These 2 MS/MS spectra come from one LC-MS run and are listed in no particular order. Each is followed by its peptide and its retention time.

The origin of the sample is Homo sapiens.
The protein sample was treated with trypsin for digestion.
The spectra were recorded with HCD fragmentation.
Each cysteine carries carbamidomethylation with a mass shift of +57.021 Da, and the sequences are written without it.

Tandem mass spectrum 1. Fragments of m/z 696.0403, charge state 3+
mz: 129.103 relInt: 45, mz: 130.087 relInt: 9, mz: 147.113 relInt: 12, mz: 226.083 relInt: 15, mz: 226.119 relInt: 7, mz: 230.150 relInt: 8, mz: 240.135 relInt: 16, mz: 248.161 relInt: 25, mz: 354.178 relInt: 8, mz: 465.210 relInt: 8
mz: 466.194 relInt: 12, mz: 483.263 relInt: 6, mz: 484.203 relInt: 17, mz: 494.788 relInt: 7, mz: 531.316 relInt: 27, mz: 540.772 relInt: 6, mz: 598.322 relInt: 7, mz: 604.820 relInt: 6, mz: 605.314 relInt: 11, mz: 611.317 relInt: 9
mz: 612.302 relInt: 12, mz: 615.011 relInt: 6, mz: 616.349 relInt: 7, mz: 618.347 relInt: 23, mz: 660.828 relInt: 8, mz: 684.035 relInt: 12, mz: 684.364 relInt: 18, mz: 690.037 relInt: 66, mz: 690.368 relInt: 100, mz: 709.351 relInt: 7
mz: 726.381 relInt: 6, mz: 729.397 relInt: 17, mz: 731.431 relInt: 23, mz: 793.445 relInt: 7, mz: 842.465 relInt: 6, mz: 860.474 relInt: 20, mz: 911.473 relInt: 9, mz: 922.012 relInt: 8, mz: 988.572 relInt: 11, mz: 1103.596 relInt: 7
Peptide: QDKEKPEKDKEISPSVTK
Match confidence: high
Identified fragments:
- 690.368: p-NH3+++
- 690.037: p-H2O+++
- 129.103: y1-H2O
- 531.316: y5
- 248.161: y2
- 618.347: y6
- 731.431: y7
- 860.474: y8
- 484.203: b4-NH3
- 729.397: y13++
- 226.083: b2-H2O
- 612.302: b5-NH3
- 147.113: y1
- 605.314: b10-NH3++
- 988.572: y9
- 611.317: b5-H2O
- 130.087: y1-NH3
- 911.473: b16-NH3++
- 230.150: y2-H2O
- 354.178: b3-H2O
- 922.012: y16++
- 1103.596: y10
- 494.788: y9++
- 793.445: y14++
- 598.322: internal-PEKDK
- 616.349: y11++
- 709.351: b6-NH3
- 726.381: b6
- 604.820: b10-H2O++
- 540.772: b9-H2O++
- 615.011: y16+++
- 842.465: y8-H2O
tR = 22.0 min

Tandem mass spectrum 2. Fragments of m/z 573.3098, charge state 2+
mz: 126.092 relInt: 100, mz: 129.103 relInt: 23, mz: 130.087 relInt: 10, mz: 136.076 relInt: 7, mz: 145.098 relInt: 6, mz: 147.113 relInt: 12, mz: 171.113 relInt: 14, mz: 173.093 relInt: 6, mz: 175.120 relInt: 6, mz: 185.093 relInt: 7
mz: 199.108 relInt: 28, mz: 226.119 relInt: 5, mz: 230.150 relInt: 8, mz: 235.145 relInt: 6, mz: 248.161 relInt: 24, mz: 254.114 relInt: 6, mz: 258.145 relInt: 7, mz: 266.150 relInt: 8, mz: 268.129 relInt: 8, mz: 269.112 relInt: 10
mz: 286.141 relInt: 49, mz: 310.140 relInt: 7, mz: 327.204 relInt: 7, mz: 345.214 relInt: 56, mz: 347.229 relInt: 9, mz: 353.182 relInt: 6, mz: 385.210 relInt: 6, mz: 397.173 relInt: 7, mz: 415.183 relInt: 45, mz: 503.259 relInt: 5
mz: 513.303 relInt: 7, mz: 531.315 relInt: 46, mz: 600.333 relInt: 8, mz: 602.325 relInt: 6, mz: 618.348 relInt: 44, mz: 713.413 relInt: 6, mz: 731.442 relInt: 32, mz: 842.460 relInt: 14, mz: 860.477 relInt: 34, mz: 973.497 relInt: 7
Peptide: (+42.01)-DKEISPSVTK
Match confidence: high
Identified fragments:
- 286.141: b2
- 531.315: y5
- 415.183: b3
- 618.348: y6
- 860.477: y8
- 248.161: y2
- 129.103: y1-H2O
- 842.460: y8-H2O
- 147.113: y1
- 269.112: b2-NH3
- 130.087: y1-NH3
- 347.229: y3
- 230.150: y2-H2O
- 268.129: b2-H2O
- 600.333: y6-H2O
- 185.093: internal-SP
- 397.173: b3-H2O
- 513.303: y5-H2O
- 258.145: a2
- 385.210: internal-ISPS
tR = 28.9 min